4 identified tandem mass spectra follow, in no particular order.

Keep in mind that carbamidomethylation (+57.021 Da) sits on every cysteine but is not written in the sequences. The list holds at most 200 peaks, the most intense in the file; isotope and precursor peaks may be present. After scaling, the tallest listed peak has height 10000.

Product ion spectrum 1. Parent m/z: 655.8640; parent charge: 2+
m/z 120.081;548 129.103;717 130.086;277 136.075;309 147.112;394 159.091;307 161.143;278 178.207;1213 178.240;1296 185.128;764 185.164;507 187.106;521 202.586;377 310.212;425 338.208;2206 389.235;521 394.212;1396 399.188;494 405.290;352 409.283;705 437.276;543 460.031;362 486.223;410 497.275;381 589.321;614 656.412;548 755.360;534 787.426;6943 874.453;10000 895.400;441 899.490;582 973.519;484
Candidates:
#1 [Gln->pyro-Glu]-QLLVSPTAEIEK | 99%
Molecular formula: C59H99N13O20
Calculated monoisotopic mass: 1309.7129 Da
Order not shown by the fragments: Q1-L3, P6-T7, A8-E9, I10-E11
Annotated peaks:
  874.453 y8
  787.426 y7
  338.208 b3
  394.212 y7++
  129.103 y1-H2O
  409.283 a4
  589.321 y5
  437.276 b4
  187.106 int(VS)
  389.235 y3
  399.188 int(PTAE)
  973.519 y9
  310.212 a3
  147.112 y1
  130.086 y1-NH3

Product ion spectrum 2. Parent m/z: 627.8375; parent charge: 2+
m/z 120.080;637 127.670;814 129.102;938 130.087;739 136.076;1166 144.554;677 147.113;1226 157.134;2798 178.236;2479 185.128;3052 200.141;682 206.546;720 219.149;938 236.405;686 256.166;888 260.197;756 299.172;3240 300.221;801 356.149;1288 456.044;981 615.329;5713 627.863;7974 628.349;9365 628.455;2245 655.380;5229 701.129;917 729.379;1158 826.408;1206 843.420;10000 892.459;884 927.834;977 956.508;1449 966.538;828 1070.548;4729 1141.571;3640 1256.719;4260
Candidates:
#1 IANLNNPEEIK | 99%
Molecular formula: C54H91N15O19
Calculated monoisotopic mass: 1253.6616 Da
Order not shown by the fragments: P7-E9
Annotated peaks:
  843.420 y7
  615.329 y5
  1070.548 y9
  1141.571 y10
  299.172 b3
  185.128 b2
  157.134 a2
  956.508 y8
  147.113 y1
  826.408 y7-NH3
  729.379 y6
  129.102 y1-H2O
  260.197 y2
  130.087 y1-NH3

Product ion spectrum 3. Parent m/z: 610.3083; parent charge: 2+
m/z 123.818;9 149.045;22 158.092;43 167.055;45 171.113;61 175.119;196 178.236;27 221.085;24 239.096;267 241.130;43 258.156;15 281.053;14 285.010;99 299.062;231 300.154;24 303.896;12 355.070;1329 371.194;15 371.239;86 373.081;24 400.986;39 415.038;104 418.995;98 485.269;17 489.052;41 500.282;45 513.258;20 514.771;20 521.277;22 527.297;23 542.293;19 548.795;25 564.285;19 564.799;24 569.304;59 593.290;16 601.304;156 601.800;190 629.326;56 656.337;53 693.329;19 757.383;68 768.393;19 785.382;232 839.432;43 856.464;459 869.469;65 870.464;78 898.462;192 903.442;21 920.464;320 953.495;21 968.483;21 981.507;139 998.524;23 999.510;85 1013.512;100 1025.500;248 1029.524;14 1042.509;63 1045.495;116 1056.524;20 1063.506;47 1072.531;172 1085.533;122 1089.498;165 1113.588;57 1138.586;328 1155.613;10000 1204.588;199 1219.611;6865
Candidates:
#1 IGEAREELM[Oxidation]R | 90%
Molecular formula: C49H86N16O18S
Calculated monoisotopic mass: 1218.6027 Da
Order not shown by the fragments: I1-G2
Annotated peaks:
  1219.611 precursor
  856.464 y7-CH4SO
  920.464 y7
  785.382 b7
  175.119 y1
  898.462 b8
  601.800 precursor-NH3++
  1089.498 y9-NH3
  601.304 precursor-H2O++
  981.507 b9-CH4SO
  1045.495 b9
  371.239 y3-CH4SO
  757.383 a7
  171.113 b2
  629.326 y5-CH4SO
  656.337 b6
  500.282 y4-CH4SO
  158.092 y1-NH3
  300.154 b3
  527.297 b5
  903.442 y7-NH3
  693.329 y5
  564.285 y4
  258.156 y2-CH4SO
  371.194 b4

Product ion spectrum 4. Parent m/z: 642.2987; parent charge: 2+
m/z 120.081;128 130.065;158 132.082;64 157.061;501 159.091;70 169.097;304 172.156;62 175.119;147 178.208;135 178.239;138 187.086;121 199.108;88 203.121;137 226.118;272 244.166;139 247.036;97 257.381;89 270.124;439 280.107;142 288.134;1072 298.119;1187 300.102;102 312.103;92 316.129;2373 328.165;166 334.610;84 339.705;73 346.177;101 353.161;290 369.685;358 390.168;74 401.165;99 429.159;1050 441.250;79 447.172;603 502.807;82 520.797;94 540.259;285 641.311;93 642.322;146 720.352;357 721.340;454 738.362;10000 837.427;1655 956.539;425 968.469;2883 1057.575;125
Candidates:
#1 EWMVPTFMSR | 99%
Molecular formula: C58H86N14O15S2
Calculated monoisotopic mass: 1282.5839 Da
Order not shown by the fragments: E1-W2, P5-T6, F7-S9
Annotated peaks:
  738.362 y6
  968.469 y8
  316.129 b2
  837.427 y7
  298.119 b2-H2O
  288.134 a2
  429.159 b3-H2O
  447.172 b3
  721.340 y6-NH3
  369.685 y6++
  720.352 y6-H2O
  540.259 y4
  328.165 int(PTF-H2O)
  175.119 y1
  120.081 imm. F
  346.177 int(PTF)
  199.108 int(PT)
  159.091 imm. W

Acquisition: Organisms in this study: Spodoptera frugiperda and Trichoplusia ni. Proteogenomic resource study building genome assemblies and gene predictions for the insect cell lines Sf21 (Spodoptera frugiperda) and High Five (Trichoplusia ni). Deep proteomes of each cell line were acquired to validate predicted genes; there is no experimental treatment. The digesting enzyme was trypsin. These are deconvoluted peaks, so an ion of higher charge, the precursor included, can appear at its 1+ m/z.